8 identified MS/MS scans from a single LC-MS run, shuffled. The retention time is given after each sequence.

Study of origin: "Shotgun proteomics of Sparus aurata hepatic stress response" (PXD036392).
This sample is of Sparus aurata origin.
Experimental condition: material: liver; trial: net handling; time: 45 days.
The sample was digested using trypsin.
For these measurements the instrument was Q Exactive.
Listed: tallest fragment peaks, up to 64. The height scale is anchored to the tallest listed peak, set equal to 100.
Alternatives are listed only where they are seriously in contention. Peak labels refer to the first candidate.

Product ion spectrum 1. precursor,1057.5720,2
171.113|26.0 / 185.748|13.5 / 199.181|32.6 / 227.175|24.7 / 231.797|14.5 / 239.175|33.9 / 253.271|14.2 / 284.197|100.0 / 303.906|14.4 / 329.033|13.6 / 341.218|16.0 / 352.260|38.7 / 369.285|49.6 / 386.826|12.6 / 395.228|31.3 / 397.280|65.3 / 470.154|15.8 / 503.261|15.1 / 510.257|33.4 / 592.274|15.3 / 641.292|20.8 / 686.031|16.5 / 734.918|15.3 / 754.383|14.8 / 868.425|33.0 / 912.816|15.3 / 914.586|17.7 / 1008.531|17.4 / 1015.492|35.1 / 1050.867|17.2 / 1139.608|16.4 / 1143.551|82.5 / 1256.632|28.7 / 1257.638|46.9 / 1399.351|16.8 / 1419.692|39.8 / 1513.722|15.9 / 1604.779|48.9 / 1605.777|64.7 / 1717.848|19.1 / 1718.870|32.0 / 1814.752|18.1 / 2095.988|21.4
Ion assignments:
395.228	y3
510.257	y4
641.292	y5
754.383	y6
868.425	y7
1015.492	y8
1143.551	y10
1256.632	y11
1419.692	y12
1604.779	y14
1717.848	y15
171.113	b2
284.197	b3
397.280	b4
369.285	a4
199.181	internal IL-CO
227.175	internal IL
1605.777	y14+i
Call: LGILLGQYLGAFNLMDTFK
Estimated confidence: secure, 99%
Recorded at 150.7 min

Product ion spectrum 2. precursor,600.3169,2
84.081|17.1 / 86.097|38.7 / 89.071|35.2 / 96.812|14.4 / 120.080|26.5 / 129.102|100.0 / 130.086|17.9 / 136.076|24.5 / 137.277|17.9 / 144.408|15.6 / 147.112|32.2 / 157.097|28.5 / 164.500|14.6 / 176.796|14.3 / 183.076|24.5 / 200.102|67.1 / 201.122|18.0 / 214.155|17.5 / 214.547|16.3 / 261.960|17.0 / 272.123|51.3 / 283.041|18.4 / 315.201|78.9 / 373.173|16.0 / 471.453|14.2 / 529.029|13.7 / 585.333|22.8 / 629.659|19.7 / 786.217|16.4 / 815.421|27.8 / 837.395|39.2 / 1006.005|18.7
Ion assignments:
147.112	y1
315.201	y3
585.333	y6
815.421	y8
157.097	b2
272.123	b3
130.086	y1-NH3
201.122	y2-NH3
129.102	a2
200.102	internal AQ
373.173	internal TEAA
84.081	immonium K-NH3
86.097	immonium L/I
Call: GVDLTEAAQPAK
Estimated confidence: secure, 99%
Recorded at 40.5 min

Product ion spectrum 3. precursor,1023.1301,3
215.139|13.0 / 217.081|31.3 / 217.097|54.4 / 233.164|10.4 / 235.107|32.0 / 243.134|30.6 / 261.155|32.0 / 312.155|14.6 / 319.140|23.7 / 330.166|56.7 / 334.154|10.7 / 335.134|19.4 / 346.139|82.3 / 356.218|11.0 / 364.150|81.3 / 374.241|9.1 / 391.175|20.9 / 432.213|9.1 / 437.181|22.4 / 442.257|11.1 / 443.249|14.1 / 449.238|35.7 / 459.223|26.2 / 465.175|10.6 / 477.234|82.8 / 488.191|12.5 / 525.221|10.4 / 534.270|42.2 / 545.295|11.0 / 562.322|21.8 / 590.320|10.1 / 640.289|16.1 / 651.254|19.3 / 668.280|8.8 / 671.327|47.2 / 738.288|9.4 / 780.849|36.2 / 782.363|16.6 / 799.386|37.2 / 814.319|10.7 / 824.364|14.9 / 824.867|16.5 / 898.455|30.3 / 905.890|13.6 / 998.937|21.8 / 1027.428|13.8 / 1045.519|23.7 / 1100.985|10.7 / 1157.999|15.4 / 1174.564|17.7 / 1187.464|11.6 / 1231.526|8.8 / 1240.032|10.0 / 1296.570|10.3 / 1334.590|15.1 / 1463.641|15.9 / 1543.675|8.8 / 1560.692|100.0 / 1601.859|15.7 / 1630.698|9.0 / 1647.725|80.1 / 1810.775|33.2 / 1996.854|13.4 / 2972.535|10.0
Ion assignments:
261.155	y2
374.241	y3
534.270	y4
671.327	y5
799.386	y6
898.455	y7
1045.519	y8
1174.564	y9
1334.590	y10
1463.641	y11
1560.692	y12
780.849	y12^2
1647.725	y13
824.364	y13^2
1810.775	y14
905.890	y14^2
1996.854	y15
998.937	y15^2
1100.985	y17^2
1157.999	y18^2
235.107	b2
364.150	b3
477.234	b4
590.320	b5
782.363	y6-NH3
1543.675	y12-NH3
1630.698	y13-NH3
217.097	b2-H2O
346.139	b3-H2O
459.223	b4-H2O
449.238	a4
562.322	a5
215.139	internal EL-CO
217.081	internal SE
243.134	internal EL
312.155	internal SEL-H2O
319.140	internal NGF
330.166	internal SEL
334.154	internal FW
335.134	internal YNG
356.218	internal ELI
391.175	internal GFW
437.181	internal WYS
443.249	internal SELI
525.221	internal VQHC[Carbamidomethyl]
824.867	y13^2+i
Call: FSELIYNGFWYSPEC[Carbamidomethyl]EFVQHC[Carbamidomethyl]INK
Estimated confidence: secure, 99%
Recorded at 141.3 min

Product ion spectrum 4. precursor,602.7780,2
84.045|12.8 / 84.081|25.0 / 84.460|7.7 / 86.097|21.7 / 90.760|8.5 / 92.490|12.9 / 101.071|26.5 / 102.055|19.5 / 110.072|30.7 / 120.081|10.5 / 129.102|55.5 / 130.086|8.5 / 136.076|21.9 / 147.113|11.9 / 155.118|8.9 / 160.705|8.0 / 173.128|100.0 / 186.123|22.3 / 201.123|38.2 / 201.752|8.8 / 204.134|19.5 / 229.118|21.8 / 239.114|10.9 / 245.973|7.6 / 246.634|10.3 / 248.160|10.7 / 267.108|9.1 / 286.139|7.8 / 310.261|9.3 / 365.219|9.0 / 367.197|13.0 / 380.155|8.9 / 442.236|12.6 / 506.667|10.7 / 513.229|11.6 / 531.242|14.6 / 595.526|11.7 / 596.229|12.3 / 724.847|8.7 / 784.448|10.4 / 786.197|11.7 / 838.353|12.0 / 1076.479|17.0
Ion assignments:
147.113	y1
204.134	y2
367.197	y3
380.155	b3
596.229	b5
838.353	b7
129.102	y1-H2O
130.086	y1-NH3
186.123	y2-H2O
84.045	immonium E-H2O
84.081	immonium K-NH3
86.097	immonium L/I
102.055	immonium E
110.072	immonium H
136.076	immonium Y
Call: [Acetyl]-AEHESLEYGK
Estimated confidence: secure, 99%
Recorded at 33.7 min

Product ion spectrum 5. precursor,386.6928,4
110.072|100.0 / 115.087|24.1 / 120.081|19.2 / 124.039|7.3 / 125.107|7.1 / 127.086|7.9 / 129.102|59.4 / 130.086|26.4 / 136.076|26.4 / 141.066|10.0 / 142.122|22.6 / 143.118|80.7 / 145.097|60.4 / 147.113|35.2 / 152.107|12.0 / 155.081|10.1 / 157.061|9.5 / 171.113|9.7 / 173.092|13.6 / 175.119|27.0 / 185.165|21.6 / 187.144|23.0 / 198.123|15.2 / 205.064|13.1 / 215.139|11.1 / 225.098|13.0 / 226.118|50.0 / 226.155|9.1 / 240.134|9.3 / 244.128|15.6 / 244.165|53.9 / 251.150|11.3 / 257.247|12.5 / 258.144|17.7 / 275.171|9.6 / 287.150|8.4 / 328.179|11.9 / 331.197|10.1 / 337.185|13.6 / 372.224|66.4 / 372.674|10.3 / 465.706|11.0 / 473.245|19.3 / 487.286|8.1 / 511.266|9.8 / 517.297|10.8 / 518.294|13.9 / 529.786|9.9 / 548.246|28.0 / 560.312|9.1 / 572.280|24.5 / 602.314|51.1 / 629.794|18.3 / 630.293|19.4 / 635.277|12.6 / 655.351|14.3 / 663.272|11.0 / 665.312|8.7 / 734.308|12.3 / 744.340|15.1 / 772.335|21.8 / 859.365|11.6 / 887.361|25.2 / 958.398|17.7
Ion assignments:
147.113	y1
275.171	y2
372.224	y3
572.280	y9^2
629.794	y10^2
665.312	y11^2
215.139	b2
129.102	y1-H2O
130.086	y1-NH3
258.144	y2-NH3
187.144	a2
548.246	internal DFRE
110.072	immonium H
120.081	immonium F
630.293	y10^2+i
Call: LTADFREDSHPQK
Estimated confidence: secure, 99%
Recorded at 22.7 min

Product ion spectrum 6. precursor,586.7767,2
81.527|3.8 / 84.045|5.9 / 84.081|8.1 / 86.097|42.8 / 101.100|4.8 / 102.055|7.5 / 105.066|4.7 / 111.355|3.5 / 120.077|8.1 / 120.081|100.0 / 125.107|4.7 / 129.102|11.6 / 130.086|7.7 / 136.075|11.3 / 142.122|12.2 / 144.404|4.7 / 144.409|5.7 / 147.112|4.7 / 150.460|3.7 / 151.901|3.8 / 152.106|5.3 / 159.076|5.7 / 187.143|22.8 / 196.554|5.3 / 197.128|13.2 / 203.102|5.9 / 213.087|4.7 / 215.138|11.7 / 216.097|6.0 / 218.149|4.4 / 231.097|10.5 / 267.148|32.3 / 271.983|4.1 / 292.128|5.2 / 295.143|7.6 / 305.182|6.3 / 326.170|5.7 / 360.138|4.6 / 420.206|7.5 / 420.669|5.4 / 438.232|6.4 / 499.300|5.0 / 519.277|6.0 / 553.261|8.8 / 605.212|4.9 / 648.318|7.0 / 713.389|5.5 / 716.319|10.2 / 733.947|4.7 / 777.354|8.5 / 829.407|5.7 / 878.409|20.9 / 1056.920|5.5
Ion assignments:
147.112	y1
218.149	y2
305.182	y3
420.206	y4
519.277	y5
648.318	y6
777.354	y7
878.409	y8
295.143	b2
129.102	y1-H2O
130.086	y1-NH3
267.148	a2
360.138	internal TEE
84.045	immonium E-H2O
84.081	immonium K-NH3
102.055	immonium E
120.081	immonium F
Call: FFTEEVDSAK
Estimated confidence: secure, 99%
Recorded at 54.9 min

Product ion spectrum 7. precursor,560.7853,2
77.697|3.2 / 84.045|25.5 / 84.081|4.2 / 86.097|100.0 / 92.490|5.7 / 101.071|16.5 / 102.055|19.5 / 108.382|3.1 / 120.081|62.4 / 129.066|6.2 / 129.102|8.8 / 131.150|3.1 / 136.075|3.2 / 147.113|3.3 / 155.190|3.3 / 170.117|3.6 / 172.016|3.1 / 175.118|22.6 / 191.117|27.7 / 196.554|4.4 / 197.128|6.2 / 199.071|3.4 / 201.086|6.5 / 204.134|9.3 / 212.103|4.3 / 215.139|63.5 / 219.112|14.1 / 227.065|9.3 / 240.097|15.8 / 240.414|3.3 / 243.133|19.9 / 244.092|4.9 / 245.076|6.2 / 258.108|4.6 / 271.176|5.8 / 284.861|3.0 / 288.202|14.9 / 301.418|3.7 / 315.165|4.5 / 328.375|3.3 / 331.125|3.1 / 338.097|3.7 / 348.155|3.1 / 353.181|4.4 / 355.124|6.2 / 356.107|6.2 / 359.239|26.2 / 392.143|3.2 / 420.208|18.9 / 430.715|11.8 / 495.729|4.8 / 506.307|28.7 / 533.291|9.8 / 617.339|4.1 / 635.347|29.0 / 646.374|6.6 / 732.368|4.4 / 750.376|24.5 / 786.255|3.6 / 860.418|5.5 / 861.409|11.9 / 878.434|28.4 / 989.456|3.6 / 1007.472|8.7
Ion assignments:
175.118	y1
288.202	y2
359.239	y3
506.307	y4
635.347	y5
750.376	y6
878.434	y7
1007.472	y8
243.133	b2
271.176	y2-NH3
617.339	y5-H2O
732.368	y6-H2O
860.418	y7-H2O
861.409	y7-NH3
430.715	y7-H2O^2
495.729	y8-NH3^2
353.181	b3-H2O
215.139	a2
227.065	internal DE-H2O
240.097	internal EQ-H2O
244.092	internal QD
245.076	internal DE
258.108	internal EQ
392.143	internal DEF
84.045	immonium E-H2O
86.097	immonium L/I
101.071	immonium Q
102.055	immonium E
120.081	immonium F
Call: LEQDEFALR
Estimated confidence: secure, 99%
Probably mixed in: FAEQLLSEGK (2+, m/z 561.30): y1 147.113, y2 204.134, b2 219.112, b3 348.155, y4 420.208, y5 533.291, y6 646.374
Recorded at 64.2 min

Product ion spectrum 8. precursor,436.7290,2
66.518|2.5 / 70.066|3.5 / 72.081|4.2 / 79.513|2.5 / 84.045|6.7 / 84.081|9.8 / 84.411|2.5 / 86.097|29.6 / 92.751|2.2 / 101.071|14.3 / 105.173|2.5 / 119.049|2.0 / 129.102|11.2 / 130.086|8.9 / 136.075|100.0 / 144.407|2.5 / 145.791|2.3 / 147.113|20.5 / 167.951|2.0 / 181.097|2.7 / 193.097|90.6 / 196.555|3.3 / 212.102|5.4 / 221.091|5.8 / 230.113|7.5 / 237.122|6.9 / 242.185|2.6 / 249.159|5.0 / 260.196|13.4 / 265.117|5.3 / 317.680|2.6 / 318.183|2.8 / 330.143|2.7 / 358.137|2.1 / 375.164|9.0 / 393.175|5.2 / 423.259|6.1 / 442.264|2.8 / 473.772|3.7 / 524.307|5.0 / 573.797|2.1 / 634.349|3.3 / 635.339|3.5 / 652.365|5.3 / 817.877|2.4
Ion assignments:
147.113	y1
260.196	y2
423.259	y3
524.307	y4
652.365	y5
221.091	b2
129.102	y1-H2O
130.086	y1-NH3
242.185	y2-H2O
634.349	y5-H2O
635.339	y5-NH3
317.680	y5-H2O^2
193.097	a2
212.102	internal QT-H2O
230.113	internal QT
237.122	internal TY-CO
265.117	internal TY
375.164	internal YQT-H2O
393.175	internal YQT
84.045	immonium Q-NH3
84.081	immonium K-NH3
86.097	immonium L/I
101.071	immonium Q
136.075	immonium Y
Call: GYQTYIK
Estimated confidence: secure, 99%
Recorded at 35.6 min